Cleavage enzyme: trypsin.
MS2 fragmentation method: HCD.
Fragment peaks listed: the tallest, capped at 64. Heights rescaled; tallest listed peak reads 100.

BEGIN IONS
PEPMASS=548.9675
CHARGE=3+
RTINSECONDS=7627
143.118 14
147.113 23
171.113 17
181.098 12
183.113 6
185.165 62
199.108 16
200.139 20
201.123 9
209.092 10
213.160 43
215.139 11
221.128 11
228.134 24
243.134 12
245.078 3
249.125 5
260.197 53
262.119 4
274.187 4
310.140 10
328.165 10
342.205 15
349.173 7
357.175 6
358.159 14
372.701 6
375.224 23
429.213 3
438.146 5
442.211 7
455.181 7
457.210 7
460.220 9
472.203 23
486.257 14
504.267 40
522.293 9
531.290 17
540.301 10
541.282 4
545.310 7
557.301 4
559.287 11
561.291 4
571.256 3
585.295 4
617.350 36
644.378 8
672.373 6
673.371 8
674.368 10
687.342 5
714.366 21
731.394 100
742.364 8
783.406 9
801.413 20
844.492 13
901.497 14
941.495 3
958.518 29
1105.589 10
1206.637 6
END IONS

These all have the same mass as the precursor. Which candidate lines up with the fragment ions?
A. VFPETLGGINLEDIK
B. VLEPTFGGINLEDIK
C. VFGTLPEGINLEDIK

Pick B, VLEPTFGGINLEDIK. Ion types: b and y; matched: 10 for A, 14 for B and 9 for C.

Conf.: 0.99
Fragment annotation: 147.113 is y1, 260.197 is y2, 375.224 is y3, 504.267 is y4, 617.350 is y5, 731.394 is y6, 901.497 is y8, 958.518 is y9, 1105.589 is y10, 1206.637 is y11, 213.160 is b2, 342.205 is b3, 540.301 is b5, 801.413 is b8, 486.257 is y4-H2O, 714.366 is y6-NH3, 941.495 is y9-NH3, 522.293 is b5-H2O, 783.406 is b8-H2O, 185.165 is a2, 143.118 is internal GI-CO, 171.113 is internal GI, 181.098 is internal PT-H2O, 199.108 is internal PT, 200.139 is internal IN-CO, 215.139 is internal LE-CO, 221.128 is internal TF-CO, 228.134 is internal IN, 243.134 is internal LE, 245.078 is internal ED, 249.125 is internal TF, 262.119 is internal FGG, 357.175 is internal NLE, 358.159 is internal LED, 460.220 is internal PTFGG, 472.203 is internal NLED